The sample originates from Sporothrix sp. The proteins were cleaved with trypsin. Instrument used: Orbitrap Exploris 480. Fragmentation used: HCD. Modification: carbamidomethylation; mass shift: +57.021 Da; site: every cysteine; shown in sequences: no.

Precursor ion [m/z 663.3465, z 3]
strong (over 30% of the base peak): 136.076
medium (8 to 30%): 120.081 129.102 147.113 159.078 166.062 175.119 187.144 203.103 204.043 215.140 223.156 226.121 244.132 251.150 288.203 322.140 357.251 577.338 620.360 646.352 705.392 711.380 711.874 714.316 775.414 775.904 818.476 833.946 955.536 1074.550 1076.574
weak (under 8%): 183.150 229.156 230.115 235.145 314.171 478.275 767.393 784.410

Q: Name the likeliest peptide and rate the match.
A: TGYVQQQDLHLQTTTVR (99%)

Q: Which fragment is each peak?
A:
mz,ion
136.076,Y immonium
322.140,b3
775.904,y13-NH3^2+
175.119,y1
251.150,LH internal
711.874,y12-NH3^2+
818.476,y7
955.536,y8
705.392,y6
775.414,y13-H2O^2+
711.380,y12-H2O^2+
223.156,LH-CO internal
159.078,b2
833.946,y14^2+
577.338,y5
203.103,TT internal
230.115,QT internal
478.275,y8^2+
784.410,y13^2+